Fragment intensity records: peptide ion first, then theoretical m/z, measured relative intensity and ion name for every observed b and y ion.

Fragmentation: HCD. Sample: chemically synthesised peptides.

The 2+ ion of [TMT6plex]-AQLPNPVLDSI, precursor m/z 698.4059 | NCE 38
132.102 3 y_1+
219.134 10 y_2+
301.207 3 b_1+
334.161 1 y_3+
429.266 18 b_2+
542.350 49 b_3+
639.403 2 b_4+
643.366 2 y_6+
753.446 100 b_5+
850.498 3 b_6+
949.567 8 b_7+
1062.651 2 b_8+
1177.678 1 b_9+

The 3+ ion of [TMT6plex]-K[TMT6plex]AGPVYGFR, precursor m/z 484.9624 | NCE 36
175.119 81 y_1+
294.218 25 b_1++
322.187 3 y_2+
329.736 16 b_2++
358.247 66 b_3++
369.700 2 y_6++
379.209 12 y_3+
406.773 17 b_4++
456.308 99 b_5++
537.839 46 b_6++
542.272 26 y_4+
566.350 100 b_7++
587.428 6 b_1+
639.884 26 b_8++
658.465 4 b_2+
715.487 7 b_3+
738.393 24 y_6+
795.415 30 y_7+
866.452 40 y_8+
911.608 3 b_5+
1131.693 3 b_7+

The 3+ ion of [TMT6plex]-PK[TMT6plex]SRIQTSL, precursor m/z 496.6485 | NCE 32
132.102 79 y_1+
219.134 98 y_2+
320.182 19 y_3+
386.260 12 b_3++
464.311 14 b_4++
520.853 44 b_5++
561.324 7 y_5+
584.882 100 b_6++
635.406 70 b_7++
678.922 60 b_8++

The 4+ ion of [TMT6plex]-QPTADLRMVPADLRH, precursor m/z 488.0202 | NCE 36
156.077 68 y_1+
213.135 49 y_3++
270.648 3 y_4++
312.178 20 y_2+
354.693 27 y_6++
358.229 100 b_1+
403.229 30 y_10+++
404.227 2 y_7++
425.262 88 y_3+
455.282 2 b_2+
506.293 85 b_7++
540.289 60 y_4+
556.329 9 b_3+
571.813 64 b_8++
604.340 19 y_10++
611.326 44 y_5+
621.347 68 b_9++
627.366 3 b_4+
661.854 6 y_11++
697.372 12 y_12++
705.392 4 b_11++
708.379 35 y_6+
742.393 62 b_5+
747.896 6 y_13++
762.906 21 b_12++
796.422 2 y_14++
819.448 3 b_13++
855.477 2 b_6+

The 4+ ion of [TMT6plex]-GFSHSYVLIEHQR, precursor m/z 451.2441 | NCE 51
175.119 54 y_1+
220.622 7 y_3++
287.192 48 b_1+
303.178 26 y_2+
329.679 44 b_4++
373.195 43 b_5++
434.260 49 b_2+
440.236 25 y_3+
454.727 3 b_6++
521.292 100 b_3+
569.279 13 y_4+
658.351 7 b_4+
682.363 7 y_5+
745.383 6 b_5+
795.447 2 y_6+

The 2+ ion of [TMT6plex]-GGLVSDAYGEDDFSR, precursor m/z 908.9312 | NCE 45
175.119 98 y_1+
262.151 20 y_2+
287.192 35 b_1+
344.213 100 b_2+
409.219 99 y_3+
457.297 100 b_3+
524.246 43 y_4+
556.366 37 b_4+
639.273 10 y_5+
643.398 14 b_5+
758.425 96 b_6+
768.316 1 y_6+
825.337 4 y_7+
829.462 20 b_7+
988.401 3 y_8+
992.525 2 b_8+
1049.547 2 b_9+
1059.438 13 y_9+
1174.465 1 y_10+
1261.497 1 y_11+

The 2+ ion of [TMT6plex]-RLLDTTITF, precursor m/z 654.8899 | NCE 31
166.086 26 y_1+
267.134 68 y_2+
364.237 63 b_4++
380.218 2 y_3+
386.271 4 b_1+
414.761 9 b_5++
465.285 77 b_6++
499.355 1 b_2+
521.827 100 b_7++
572.350 99 b_8++
612.439 5 b_3+
727.466 29 b_4+
828.514 8 b_5+
929.562 66 b_6+
1042.646 53 b_7+
1143.693 10 b_8+

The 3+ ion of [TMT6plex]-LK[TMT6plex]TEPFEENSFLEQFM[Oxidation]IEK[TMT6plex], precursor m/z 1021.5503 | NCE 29
343.254 5 b_1+
350.760 3 b_2++
376.276 44 y_1+
383.223 3 y_4++
401.284 3 b_3++
456.757 6 y_5++
465.805 30 b_4++
505.318 65 y_2+
514.331 6 b_5++
520.786 3 y_6++
585.307 2 y_7++
587.865 13 b_6++
618.402 50 y_3+
641.849 3 y_8++
652.387 31 b_7++
715.384 1 y_9++
716.908 42 b_8++
765.438 46 y_4+
773.930 59 b_9++
801.560 4 b_3+
817.445 100 b_10++
890.980 79 b_11++
912.506 49 y_5+
930.602 31 b_4+
947.522 75 b_12++
1012.043 87 b_13++
1027.655 1 b_5+
1040.565 32 y_6+
1076.072 56 b_14++
1149.607 24 b_15++
1169.607 38 y_7+
1174.724 7 b_6+
1223.124 10 b_16++
1279.666 4 b_17++
1282.691 20 y_8+
1303.766 13 b_7+
1344.188 4 b_18++
1429.760 8 y_9+
1432.809 12 b_8+
1516.792 4 y_10+
1546.852 11 b_9+
1630.835 2 y_11+
1633.884 7 b_10+
1759.877 2 y_12+
1780.952 9 b_11+
1894.036 7 b_12+

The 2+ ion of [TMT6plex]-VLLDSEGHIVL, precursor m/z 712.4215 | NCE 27
481.313 1 y_4+
538.335 2 y_5+
540.798 100 b_8++
597.340 87 b_9++
646.874 70 b_10++
670.434 4 b_4+
754.409 1 y_7+
886.508 2 b_6+
943.530 7 b_7+
1080.589 2 b_8+